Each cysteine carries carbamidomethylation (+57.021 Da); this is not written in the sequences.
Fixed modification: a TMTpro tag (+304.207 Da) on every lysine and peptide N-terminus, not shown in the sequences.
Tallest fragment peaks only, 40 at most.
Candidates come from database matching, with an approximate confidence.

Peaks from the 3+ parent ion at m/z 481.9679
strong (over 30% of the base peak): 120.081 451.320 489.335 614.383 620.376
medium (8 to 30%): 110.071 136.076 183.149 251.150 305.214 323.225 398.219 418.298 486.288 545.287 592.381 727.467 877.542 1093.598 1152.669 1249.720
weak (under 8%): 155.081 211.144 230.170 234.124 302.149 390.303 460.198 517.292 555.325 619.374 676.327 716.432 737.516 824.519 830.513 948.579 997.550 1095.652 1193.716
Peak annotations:
imm. Y	136.076
int PI-CO	183.149
int PI	211.144
tag ion	305.214
a1	390.303
b1	418.298
y1	451.320
b2	489.335
a3	592.381
y2	614.383
b3	620.376
y3	727.467
y4	824.519
b5	830.513
Putative IDs:
1. IAMPIYK, 0.99
Elemental formula: C56[13C]14H116N10[15N]4O15S; Share of listed intensity explained: 62%; Protein: cGMP-dependent 3',5'-cyclic phosphodiesterase (Pde2a, Q01062); Position in protein: 854-860; Taxon: Rattus norvegicus; Neutral mass: 1442.882 Da; Cleavage: one end was not made by the enzyme; Residues whose order the peaks leave open: none

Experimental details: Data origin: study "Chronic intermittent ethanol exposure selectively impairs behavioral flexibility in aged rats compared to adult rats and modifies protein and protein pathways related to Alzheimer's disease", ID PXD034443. Derived from Rattus norvegicus. Sample conditions: material: hippocampus; time: young adult (8 weeks old at start); tmt mix: ethanol gavage and water gavage rats; fraction: 21. The digest was prepared with trypsin. Instrument for these spectra: Q Exactive HF.